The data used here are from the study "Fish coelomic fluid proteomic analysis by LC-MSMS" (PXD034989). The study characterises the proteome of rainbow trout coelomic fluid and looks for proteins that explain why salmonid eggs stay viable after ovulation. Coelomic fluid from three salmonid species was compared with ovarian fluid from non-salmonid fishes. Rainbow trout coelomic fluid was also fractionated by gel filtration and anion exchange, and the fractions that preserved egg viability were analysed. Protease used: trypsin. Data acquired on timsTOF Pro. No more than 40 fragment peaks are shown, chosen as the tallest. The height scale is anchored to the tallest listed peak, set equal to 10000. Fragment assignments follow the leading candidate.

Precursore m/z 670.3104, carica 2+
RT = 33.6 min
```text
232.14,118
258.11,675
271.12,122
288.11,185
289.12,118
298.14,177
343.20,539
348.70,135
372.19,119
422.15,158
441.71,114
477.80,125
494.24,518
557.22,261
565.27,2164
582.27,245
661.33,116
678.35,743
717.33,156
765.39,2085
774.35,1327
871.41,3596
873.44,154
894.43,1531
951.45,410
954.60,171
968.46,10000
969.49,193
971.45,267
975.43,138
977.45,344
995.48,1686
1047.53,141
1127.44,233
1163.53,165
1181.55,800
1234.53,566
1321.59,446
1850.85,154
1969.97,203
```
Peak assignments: y(2) (232.14) | internal AGE (258.11) | y(4) (494.24) | b(6)-H2O (557.22) | y(5) (565.27) | y(11)-H2O++ (582.27) | y(6)-NH3 (661.33) | y(6) (678.35) | y(7) (765.39) | y(8) (894.43) | b(10)-H2O (975.43) | y(9)-H2O (977.45) | y(9) (995.48) | y(11)-H2O (1163.53) | y(11) (1181.55)
Peptide call: SAGETESIAFDGR
How sure: 0.99
Modifications: none | Formula: C55H86N16O23 | Calculated monoisotopic mass: 1338.6052 Da | Mass error: +0.8 ppm | Backbone bonds with an ion: 8 of 12 | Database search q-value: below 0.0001 | Precursor neutral mass: 1338.606 Da